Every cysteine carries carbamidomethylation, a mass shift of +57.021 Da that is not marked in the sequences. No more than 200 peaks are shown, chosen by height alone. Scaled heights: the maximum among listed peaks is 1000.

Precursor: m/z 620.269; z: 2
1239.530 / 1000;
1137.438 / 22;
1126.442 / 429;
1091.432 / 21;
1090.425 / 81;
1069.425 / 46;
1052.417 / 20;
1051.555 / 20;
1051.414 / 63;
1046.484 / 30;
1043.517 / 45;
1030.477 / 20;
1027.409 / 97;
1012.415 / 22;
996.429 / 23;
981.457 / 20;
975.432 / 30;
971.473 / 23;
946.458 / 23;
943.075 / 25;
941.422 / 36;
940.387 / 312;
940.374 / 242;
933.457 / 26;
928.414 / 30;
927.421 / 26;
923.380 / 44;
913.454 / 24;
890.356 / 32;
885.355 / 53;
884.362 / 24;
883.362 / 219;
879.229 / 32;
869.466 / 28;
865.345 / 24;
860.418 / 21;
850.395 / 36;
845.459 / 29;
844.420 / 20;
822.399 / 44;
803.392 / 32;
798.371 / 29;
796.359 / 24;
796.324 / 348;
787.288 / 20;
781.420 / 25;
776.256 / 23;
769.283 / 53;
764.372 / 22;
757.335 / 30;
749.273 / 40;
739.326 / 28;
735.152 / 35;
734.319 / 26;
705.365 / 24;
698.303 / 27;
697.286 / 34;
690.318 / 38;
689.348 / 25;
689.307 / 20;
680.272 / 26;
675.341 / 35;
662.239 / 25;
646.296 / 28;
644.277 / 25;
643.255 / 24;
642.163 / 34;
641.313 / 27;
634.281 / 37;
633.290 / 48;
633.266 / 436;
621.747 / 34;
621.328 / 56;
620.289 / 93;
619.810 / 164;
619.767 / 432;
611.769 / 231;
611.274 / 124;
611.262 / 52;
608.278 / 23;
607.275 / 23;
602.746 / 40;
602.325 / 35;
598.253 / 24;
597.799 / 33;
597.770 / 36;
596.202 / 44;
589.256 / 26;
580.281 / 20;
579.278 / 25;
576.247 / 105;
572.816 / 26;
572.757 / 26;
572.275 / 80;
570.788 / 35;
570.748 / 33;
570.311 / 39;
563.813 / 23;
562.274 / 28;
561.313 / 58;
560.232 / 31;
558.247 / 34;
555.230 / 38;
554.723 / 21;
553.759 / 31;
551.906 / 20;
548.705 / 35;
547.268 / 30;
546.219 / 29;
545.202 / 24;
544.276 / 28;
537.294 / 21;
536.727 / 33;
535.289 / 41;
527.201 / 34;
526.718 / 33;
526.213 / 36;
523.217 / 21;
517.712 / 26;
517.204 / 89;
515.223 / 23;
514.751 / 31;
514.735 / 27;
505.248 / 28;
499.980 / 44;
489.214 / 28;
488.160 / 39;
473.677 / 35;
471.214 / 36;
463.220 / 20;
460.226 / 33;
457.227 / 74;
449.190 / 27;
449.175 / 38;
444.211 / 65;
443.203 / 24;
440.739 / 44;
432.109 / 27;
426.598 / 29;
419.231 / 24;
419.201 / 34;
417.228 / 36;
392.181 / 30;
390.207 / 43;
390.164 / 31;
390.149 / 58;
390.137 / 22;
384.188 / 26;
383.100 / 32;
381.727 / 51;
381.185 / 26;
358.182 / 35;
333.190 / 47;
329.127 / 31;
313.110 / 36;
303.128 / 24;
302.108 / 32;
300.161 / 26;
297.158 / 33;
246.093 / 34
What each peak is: 1239.530 is parent | 633.266 is y5 | 1126.442 is y10 | 796.324 is y6 | 940.387 is y8 | 611.769 is parent-NH3++ | 883.362 is y7 | 576.247 is y4 | 444.211 is b5 | 1051.414 is y9-H2O | 390.149 is y2 | 611.262 is parent-H2O++ | 1069.425 is y9 | 822.399 is a9 | 526.213 is y9-H2O++ | 850.395 is b9 | 526.718 is y9-H2O++ M+1 | 489.214 is y3 | 646.296 is b7-H2O | 300.161 is b3 | 589.256 is b6-H2O | 579.278 is a6 | 865.345 is y7-H2O | 884.362 is y7 M+1 | 607.275 is b6 | 554.723 is y10-H2O++ | 1052.417 is y9-H2O M+1
Hits:
* LGEGSYGSVY[+79.9663]K, high
Formula: C52H79N12O21P
Calculated monoisotopic mass: 1238.5220 Da
Species: Homo sapiens
Measured neutral mass: 1238.523 Da
Order not shown by the fragments: Y10-K11

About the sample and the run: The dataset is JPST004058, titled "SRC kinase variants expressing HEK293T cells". The biological material was derived from Homo sapiens. Experimental condition: strain: HEK293T; material: cell lysate; extract: TiO2 phosphopeptide enrichment. The peptides come from proteins digested with trypsin.